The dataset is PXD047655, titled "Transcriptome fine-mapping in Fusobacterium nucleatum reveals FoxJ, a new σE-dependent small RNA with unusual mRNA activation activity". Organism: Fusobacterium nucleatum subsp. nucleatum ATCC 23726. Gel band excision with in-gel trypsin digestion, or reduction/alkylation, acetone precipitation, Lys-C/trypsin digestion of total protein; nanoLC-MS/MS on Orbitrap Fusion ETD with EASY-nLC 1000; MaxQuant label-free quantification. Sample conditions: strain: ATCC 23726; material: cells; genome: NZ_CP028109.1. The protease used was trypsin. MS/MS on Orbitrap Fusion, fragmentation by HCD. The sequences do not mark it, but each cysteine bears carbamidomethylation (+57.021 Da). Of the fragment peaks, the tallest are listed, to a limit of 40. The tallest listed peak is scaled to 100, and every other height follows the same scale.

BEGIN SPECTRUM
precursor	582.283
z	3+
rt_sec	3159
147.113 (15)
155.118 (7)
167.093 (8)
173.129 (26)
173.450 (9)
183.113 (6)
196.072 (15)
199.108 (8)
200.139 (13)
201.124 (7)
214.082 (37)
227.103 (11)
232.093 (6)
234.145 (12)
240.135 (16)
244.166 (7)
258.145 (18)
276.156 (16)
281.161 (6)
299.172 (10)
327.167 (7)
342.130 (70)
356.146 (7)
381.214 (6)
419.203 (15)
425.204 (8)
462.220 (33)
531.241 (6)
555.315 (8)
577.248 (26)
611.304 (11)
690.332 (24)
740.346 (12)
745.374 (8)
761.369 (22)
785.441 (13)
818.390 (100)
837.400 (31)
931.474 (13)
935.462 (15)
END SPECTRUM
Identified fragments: 147.113 y1, 234.145 y2, 381.214 y3, 419.203 y7 2+, 611.304 y5, 740.346 y6, 745.374 b7, 837.400 y7
Candidate sequences:
1. LTKGESEYPEETFSK (0.99)
PTMs: none | Molecular formula: C77H117N17O29 | Share of listed intensity explained: 16% | Protein: Iron-sulfur cluster carrier protein (HMPREF0397_1077, D5RCZ2) | Species: Fusobacterium nucleatum | Order not shown by the fragments: L1-E7, E11-T12